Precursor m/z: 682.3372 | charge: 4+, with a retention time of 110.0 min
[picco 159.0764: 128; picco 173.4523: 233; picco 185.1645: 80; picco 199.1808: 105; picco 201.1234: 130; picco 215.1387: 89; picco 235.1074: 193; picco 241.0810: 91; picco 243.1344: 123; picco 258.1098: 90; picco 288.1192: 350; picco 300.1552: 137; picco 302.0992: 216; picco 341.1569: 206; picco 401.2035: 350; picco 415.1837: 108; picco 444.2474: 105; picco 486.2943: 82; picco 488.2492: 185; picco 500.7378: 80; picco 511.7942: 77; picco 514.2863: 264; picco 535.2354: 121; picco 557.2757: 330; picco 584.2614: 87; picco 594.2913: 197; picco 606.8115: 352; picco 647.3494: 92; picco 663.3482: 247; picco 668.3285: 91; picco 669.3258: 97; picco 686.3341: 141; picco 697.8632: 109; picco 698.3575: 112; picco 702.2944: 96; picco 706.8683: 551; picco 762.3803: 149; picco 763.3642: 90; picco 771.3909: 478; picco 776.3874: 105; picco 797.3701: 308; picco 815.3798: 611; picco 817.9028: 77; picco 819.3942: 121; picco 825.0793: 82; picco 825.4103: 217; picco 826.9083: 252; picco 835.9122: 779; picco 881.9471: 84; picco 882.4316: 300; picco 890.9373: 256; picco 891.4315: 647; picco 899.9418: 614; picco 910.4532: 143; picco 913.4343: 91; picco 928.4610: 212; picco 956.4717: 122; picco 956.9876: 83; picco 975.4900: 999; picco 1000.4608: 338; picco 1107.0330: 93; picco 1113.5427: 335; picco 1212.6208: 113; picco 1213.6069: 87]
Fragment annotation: 341.1569 -> y3, 535.2354 -> y5, 913.4343 -> y8, 1000.4608 -> y9, 500.7378 -> y9^2, 1113.5427 -> y10, 557.2757 -> y10^2, 1212.6208 -> y11, 606.8115 -> y11^2, 663.3482 -> y12^2, 706.8683 -> y13^2, 771.3909 -> y14^2, 835.9122 -> y15^2, 899.9418 -> y16^2, 956.4717 -> y17^2, 1107.0330 -> y20^2, 159.0764 -> b2, 288.1192 -> b3, 401.2035 -> b4, 514.2863 -> b5, 686.3341 -> b7, 815.3798 -> b8, 928.4610 -> b9, 697.8632 -> y13-H2O^2, 698.3575 -> y13-NH3^2, 762.3803 -> y14-H2O^2, 826.9083 -> y15-H2O^2, 890.9373 -> y16-H2O^2, 891.4315 -> y16-NH3^2, 668.3285 -> b7-H2O, 797.3701 -> b8-H2O, 910.4532 -> b9-H2O, 486.2943 -> a5, 201.1234 -> internal SL, 215.1387 -> internal EL-CO, 243.1344 -> internal EL, 258.1098 -> internal QE, 300.1552 -> internal GEL, 302.0992 -> internal GDE, 415.1837 -> internal IGDE
Candidate: TGELIGDEIQEESLVLSSYKGHHGQ
Conf.: very high, 99%
Formula: C117H184N32O43
Error: +0.1 ppm
Intensity explained: 72%
Cleavages seen: 17 of 24
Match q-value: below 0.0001
Measured neutral mass: 2725.320 Da

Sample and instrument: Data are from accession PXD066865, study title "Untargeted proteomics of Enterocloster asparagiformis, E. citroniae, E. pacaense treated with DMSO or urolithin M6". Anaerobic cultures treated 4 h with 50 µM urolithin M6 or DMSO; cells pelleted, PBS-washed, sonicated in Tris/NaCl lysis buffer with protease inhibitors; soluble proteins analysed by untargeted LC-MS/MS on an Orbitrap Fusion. The sample: material: cell lysate; treatment: vehicle (DMSO); time: 4 h. Protease used: trypsin. Recorded on Orbitrap Fusion.